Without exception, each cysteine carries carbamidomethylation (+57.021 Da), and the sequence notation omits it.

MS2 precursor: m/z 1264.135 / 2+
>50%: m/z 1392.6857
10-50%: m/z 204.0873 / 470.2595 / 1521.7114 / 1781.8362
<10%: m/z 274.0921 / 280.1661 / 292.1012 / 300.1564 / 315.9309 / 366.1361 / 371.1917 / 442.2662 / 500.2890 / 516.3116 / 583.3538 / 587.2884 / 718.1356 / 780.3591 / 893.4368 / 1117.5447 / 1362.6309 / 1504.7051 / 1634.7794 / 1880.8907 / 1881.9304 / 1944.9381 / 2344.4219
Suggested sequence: AGLEVIYM(ox)IEPIDEYCVQQLK
Assignment confidence: 90%
Mods: oxidation on M8; Chemical formula: C113H179N25O36S2; Intensity explained: 69%; Precursor neutral mass: 2526.255 Da; Residues whose order the peaks leave open: A1-E4, P11-V17, Q18-K21
Assigned peaks: 1392.6857: y11, 470.2595: b5, 1521.7114: y12, 1781.8362: y14, 583.3538: b6, 371.1917: b4, 1634.7794: y13, 1880.8907: y15-CH4SO, 1944.9381: y15, 1504.7051: y12-NH3, 442.2662: a5, 1117.5447: b10-H2O, 893.4368: b8, 300.1564: internal GLE, 516.3116: y4

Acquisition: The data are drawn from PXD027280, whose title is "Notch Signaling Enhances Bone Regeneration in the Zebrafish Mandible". Organism(s): Danio rerio. Recorded for this sample: material: regenerating mandible tissue. Proteins were digested with trypsin. These spectra were measured on Q Exactive HF. The peak lists were processed by MaxQuant, which moves fragments of known charge to their 1+ m/z.